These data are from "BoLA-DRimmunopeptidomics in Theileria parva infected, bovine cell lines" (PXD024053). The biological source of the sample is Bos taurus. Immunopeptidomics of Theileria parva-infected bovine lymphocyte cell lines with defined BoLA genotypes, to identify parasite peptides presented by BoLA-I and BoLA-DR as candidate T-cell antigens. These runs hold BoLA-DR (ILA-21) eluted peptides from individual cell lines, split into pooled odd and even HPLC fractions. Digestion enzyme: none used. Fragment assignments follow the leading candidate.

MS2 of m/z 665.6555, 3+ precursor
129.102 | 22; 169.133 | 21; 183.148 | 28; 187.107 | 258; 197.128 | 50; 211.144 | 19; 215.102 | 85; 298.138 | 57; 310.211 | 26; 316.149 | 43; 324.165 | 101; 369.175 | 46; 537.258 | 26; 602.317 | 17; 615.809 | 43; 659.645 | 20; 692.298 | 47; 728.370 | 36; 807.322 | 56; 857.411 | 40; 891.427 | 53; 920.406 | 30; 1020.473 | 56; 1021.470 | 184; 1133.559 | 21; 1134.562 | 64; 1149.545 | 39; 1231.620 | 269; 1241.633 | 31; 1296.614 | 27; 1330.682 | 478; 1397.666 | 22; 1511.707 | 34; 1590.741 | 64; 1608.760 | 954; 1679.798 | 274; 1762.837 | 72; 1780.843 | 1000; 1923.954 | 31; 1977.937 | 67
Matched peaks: 692.298 = y5 | 807.322 = y6 +D | 920.406 = y7 +L | 1149.545 = y9 +KT | 1296.614 = y10 +F | 1397.666 = y11 +T | 1511.707 = y12 +N | 1608.760 = y13 +P | 1679.798 = y14 +A | 1780.843 = y15 +T | 215.102 = b2 +DV | 316.149 = b3 +T | 1590.741 = y13-H2O | 1762.837 = y15-H2O | 298.138 = b3-H2O | 369.175 = b4-H2O | 187.107 = a2 | 659.645 = p-H2O+++
What it could be:
1. DVTAPNTFKTLDSWRDE [99%]
Chemical formula: C87H131N23O31; Protein match: Ras-related protein Rab-7a (RAB7A, Q3T0F5); Residues: 89-105; Organism: Bos taurus; Neutral mass: 1993.945 Da; Order taken from the database: D1-V2, K9-T10, S13-E17